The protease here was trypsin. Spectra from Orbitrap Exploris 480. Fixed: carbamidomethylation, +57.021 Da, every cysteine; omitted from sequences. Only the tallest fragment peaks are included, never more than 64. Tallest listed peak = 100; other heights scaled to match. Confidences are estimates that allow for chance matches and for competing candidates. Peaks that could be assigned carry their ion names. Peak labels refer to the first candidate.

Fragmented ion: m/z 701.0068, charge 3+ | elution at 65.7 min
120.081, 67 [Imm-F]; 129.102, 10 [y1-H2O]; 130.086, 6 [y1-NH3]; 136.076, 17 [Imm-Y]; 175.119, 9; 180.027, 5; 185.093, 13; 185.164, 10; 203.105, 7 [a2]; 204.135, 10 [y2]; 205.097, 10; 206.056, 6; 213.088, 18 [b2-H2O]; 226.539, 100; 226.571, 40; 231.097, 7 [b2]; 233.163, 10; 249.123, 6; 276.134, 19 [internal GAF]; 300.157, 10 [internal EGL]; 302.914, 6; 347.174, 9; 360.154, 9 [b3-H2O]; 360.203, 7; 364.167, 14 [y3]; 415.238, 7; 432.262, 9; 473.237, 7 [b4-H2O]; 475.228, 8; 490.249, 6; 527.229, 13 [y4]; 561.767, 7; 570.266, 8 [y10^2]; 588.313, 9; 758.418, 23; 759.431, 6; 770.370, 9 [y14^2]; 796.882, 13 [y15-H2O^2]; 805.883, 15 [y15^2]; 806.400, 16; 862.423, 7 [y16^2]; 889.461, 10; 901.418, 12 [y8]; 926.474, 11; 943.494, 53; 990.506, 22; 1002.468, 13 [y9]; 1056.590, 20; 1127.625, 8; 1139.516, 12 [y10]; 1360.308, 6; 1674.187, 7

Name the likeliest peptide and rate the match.
  ETFIATEGLHTGAFVYCGK	very strong

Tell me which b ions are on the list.
b2.

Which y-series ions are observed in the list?
y2, y3, y4, y8, y9, y10, y14, y15 and y16.

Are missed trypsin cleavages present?
The peptide contains none.